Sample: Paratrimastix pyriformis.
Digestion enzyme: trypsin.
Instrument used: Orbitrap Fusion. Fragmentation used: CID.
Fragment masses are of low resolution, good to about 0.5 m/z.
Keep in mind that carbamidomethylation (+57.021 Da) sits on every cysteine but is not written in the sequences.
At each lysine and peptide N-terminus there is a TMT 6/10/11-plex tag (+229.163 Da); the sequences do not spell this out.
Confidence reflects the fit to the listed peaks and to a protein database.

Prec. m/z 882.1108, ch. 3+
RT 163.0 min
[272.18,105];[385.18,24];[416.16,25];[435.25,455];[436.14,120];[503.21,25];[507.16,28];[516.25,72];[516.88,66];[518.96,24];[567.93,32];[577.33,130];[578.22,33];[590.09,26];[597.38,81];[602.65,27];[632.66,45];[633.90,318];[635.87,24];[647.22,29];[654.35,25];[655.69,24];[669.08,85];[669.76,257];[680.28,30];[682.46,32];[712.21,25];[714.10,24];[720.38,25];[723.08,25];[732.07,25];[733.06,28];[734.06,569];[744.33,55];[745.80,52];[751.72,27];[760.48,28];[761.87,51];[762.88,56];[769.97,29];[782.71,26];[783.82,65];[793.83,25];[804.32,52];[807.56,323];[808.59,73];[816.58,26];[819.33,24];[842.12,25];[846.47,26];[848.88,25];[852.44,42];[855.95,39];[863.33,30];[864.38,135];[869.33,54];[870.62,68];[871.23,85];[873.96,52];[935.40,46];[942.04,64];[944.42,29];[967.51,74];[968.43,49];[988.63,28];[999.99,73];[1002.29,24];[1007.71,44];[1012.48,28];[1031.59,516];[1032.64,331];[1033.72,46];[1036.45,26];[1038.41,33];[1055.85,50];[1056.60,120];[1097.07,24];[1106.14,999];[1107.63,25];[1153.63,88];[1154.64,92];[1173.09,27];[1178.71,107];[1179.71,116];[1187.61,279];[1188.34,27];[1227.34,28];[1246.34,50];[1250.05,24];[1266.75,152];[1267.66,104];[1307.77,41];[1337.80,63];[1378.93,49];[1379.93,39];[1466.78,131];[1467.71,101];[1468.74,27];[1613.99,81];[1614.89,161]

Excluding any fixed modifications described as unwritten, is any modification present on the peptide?
No.

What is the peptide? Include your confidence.
VSSYGEDWLAEFPATDLVYPR
Confidence: 99%

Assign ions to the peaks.
272.18 -> y2+, 435.25 -> y3+, 1031.59 -> y9+, 1178.71 -> y10+, 1307.77 -> y11+, 852.44 -> b6+, 967.51 -> b7+, 1153.63 -> b8+, 577.33 -> b8++, 1266.75 -> b9+, 633.90 -> b9++, 1337.80 -> b10+, 669.76 -> b10++, 1466.78 -> b11+, 734.06 -> b11++, 1613.99 -> b12+, 807.56 -> b12++, 855.95 -> b13++, 942.04 -> b15++, 846.47 -> y7-NH3+, 436.14 -> y3+ 13C, 968.43 -> b7+ 13C, 1032.64 -> y9+ 13C, 1267.66 -> b9+ 13C, 1467.71 -> b11+ 13C

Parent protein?
Tenascin (PAPYR_951, A0ABQ8UT77), residues 2292 to 2312.

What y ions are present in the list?
y2, y3, y9, y10 and y11.

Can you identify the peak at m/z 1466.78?
The identity of the m/z 1466.78 peak is b11+: the first 11 residues (VSSYGEDWLAE), charge 1+.

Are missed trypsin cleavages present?
Missed sites: 0.